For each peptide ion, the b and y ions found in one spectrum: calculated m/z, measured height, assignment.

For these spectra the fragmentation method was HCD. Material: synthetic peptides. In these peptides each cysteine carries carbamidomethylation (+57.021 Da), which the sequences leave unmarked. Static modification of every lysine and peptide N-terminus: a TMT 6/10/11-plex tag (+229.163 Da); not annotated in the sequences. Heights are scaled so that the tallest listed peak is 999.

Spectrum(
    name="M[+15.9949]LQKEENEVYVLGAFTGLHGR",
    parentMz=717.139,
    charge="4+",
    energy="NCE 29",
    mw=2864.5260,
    msms={175.119: (30, "y1"), 185.103: (10, "y3(2+)"), 232.140: (50, "y2"), 270.156: (30, "y5(2+)"), 320.680: (60, "y6(2+)"), 369.199: (70, "y3"), 377.206: (10, "b1"), 394.214: (80, "y7(2+)"), 429.733: (40, "y8(2+)"), 458.243: (100, "y9(2+)"), 482.283: (50, "y4"), 488.307: (50, "b4(2+)"), 490.290: (20, "b2"), 514.785: (100, "y10(2+)"), 539.305: (240, "y5"), 552.828: (40, "b5(2+)"), 564.320: (20, "y11(2+)"), 617.349: (100, "b6(2+)"), 618.348: (30, "b3"), 640.353: (300, "y6"), 674.371: (80, "b7(2+)"), 738.892: (599, "b8(2+)"), 787.421: (290, "y7"), 788.426: (999, "b9(2+)"), 858.458: (170, "y8"), 869.958: (819, "b10(2+)"), 915.480: (789, "y9"), 919.492: (589, "b11(2+)"), 976.034: (80, "b12(2+)"), 1004.545: (120, "b13(2+)"), 1028.564: (350, "y10"), 1040.063: (70, "b14(2+)"), 1127.632: (100, "y11"), 1290.695: (60, "y12")}
)

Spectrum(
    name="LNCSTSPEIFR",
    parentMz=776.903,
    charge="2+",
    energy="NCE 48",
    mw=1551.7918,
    msms={175.119: (999, "y1"), 322.187: (190, "y2"), 343.254: (450, "b1"), 435.271: (250, "y3"), 457.297: (390, "b2"), 564.314: (30, "y4"), 617.328: (210, "b3"), 661.367: (150, "y5"), 704.360: (170, "b4"), 748.399: (60, "y6"), 805.408: (140, "b5"), 849.446: (20, "y7"), 892.440: (130, "b6"), 936.479: (50, "y8")}
)

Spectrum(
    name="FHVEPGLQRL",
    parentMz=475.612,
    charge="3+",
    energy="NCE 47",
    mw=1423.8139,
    msms={132.102: (10, "y1"), 257.652: (130, "b2(2+)"), 288.203: (40, "y2"), 342.214: (10, "y6(2+)"), 377.239: (999, "b1"), 416.262: (80, "y3"), 514.298: (719, "b2"), 529.346: (40, "y4"), 586.367: (190, "y5"), 613.366: (30, "b3"), 683.420: (200, "y6"), 742.409: (10, "b4"), 812.462: (10, "y7")}
)

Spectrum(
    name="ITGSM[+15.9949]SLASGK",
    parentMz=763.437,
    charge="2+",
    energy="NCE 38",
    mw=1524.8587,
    msms={343.254: (999, "b1"), 376.276: (357, "y1"), 433.297: (500, "y2"), 444.302: (357, "b2"), 501.323: (143, "b3"), 520.329: (571, "y3"), 588.355: (285, "b4"), 591.366: (500, "y4"), 704.450: (357, "y5"), 791.482: (357, "y6"), 1183.619: (71, "y10")}
)

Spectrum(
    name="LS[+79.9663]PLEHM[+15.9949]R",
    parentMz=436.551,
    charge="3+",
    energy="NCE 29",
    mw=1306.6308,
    msms={175.119: (539, "y1"), 230.110: (519, "y3(2+)"), 294.632: (120, "y4(2+)"), 322.154: (300, "y2"), 343.254: (410, "b1"), 399.700: (979, "y6(2+)"), 459.213: (809, "y3"), 493.749: (80, "b6(2+)"), 510.253: (559, "b2"), 588.256: (999, "y4"), 607.305: (80, "b3"), 701.340: (140, "y5"), 720.389: (270, "b4"), 849.432: (60, "b5")}
)

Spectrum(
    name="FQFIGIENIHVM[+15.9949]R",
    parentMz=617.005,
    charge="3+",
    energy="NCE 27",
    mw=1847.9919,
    msms={175.119: (90, "y1"), 279.644: (270, "y4(2+)"), 322.154: (150, "y2"), 336.187: (110, "y5(2+)"), 377.239: (20, "b1"), 393.208: (210, "y6(2+)"), 421.223: (270, "y3"), 457.729: (230, "y7(2+)"), 505.297: (250, "b2"), 514.271: (110, "y8(2+)"), 542.782: (180, "y9(2+)"), 558.282: (719, "y4"), 599.324: (40, "y10(2+)"), 652.366: (649, "b3"), 671.366: (190, "y5"), 714.896: (300, "b10(2+)"), 764.430: (170, "b11(2+)"), 765.450: (420, "b4"), 785.409: (360, "y6"), 822.471: (999, "b5"), 837.947: (110, "b12(2+)"), 914.451: (390, "y7"), 935.555: (320, "b6"), 1027.535: (40, "y8"), 1064.598: (190, "b7"), 1084.557: (260, "y9"), 1178.641: (230, "b8"), 1197.641: (20, "y10"), 1291.725: (140, "b9")}
)

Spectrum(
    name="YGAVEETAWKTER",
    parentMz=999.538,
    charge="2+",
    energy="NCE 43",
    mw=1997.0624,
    msms={175.119: (759, "y1"), 304.162: (110, "y2"), 393.234: (669, "b1"), 405.209: (150, "y3"), 450.255: (789, "b2"), 521.292: (999, "b3"), 620.361: (360, "b4"), 749.403: (380, "b5"), 762.467: (150, "y4"), 878.446: (260, "b6"), 948.546: (80, "y5"), 979.493: (200, "b7"), 1019.584: (140, "y6"), 1050.531: (160, "b8"), 1120.631: (110, "y7"), 1249.674: (90, "y8"), 1378.716: (70, "y9"), 1477.785: (60, "y10"), 1605.843: (60, "y12")}
)

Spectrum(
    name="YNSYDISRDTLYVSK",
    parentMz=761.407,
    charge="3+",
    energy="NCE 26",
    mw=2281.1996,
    msms={376.276: (170, "y1"), 393.234: (60, "b1"), 463.308: (150, "y2"), 507.276: (30, "b2"), 562.376: (130, "y3"), 614.812: (50, "b8(2+)"), 649.369: (20, "y9(2+)"), 672.325: (230, "b9(2+)"), 705.911: (999, "y10(2+)"), 722.849: (30, "b10(2+)"), 725.440: (150, "y4"), 757.372: (50, "b4"), 763.425: (20, "y11(2+)"), 779.391: (60, "b11(2+)"), 838.524: (40, "y5"), 844.956: (30, "y12(2+)"), 860.923: (80, "b12(2+)"), 872.399: (460, "b5"), 888.472: (60, "y13(2+)"), 910.457: (70, "b13(2+)"), 939.571: (100, "y6"), 945.494: (160, "y14(2+)"), 953.973: (60, "b14(2+)"), 985.483: (70, "b6")}
)

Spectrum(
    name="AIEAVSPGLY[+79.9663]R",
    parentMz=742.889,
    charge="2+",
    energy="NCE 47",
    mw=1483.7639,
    msms={175.119: (619, "y1"), 301.207: (999, "b1"), 414.291: (410, "b2"), 418.149: (90, "y2"), 531.233: (40, "y3"), 543.334: (869, "b3"), 588.254: (80, "y4"), 614.371: (689, "b4"), 685.307: (350, "y5"), 713.440: (240, "b5"), 772.339: (60, "y6"), 800.472: (120, "b6"), 871.407: (50, "y7"), 942.444: (70, "y8"), 954.546: (30, "b8")}
)

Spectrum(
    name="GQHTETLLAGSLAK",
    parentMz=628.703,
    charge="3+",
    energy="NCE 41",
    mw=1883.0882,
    msms={276.658: (404, "b3(2+)"), 287.192: (48, "b1"), 327.182: (642, "b4(2+)"), 376.276: (619, "y1"), 391.703: (738, "b5(2+)"), 415.250: (404, "b2"), 442.227: (999, "b6(2+)"), 447.313: (833, "y2"), 498.769: (166, "b7(2+)"), 552.309: (452, "b3"), 555.311: (48, "b8(2+)"), 560.397: (238, "y3"), 647.429: (190, "y4"), 653.357: (119, "b4"), 704.450: (595, "y5"), 775.488: (452, "y6"), 782.399: (143, "b5"), 883.447: (119, "b6"), 888.572: (143, "y7"), 996.531: (48, "b7")}
)

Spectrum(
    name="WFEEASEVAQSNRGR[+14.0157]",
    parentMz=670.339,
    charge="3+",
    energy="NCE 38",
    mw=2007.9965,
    msms={189.135: (509, "y1"), 246.156: (140, "y2"), 258.654: (60, "y4(2+)"), 302.170: (110, "y5(2+)"), 401.718: (180, "y7(2+)"), 402.257: (50, "y3"), 416.250: (609, "b1"), 451.252: (579, "y8(2+)"), 516.300: (70, "y4"), 559.289: (120, "y10(2+)"), 563.318: (460, "b2"), 594.808: (529, "y11(2+)"), 603.332: (100, "y5"), 659.329: (470, "y12(2+)"), 692.361: (699, "b3"), 723.850: (260, "y13(2+)"), 731.391: (170, "y6"), 797.384: (849, "y14(2+)"), 802.428: (210, "y7"), 821.403: (999, "b4"), 882.431: (120, "b13(2+)"), 892.440: (539, "b5"), 901.496: (70, "y8"), 910.942: (350, "b14(2+)"), 979.472: (340, "b6"), 1108.515: (719, "b7"), 1117.571: (100, "y10"), 1207.583: (110, "b8"), 1278.620: (80, "b9")}
)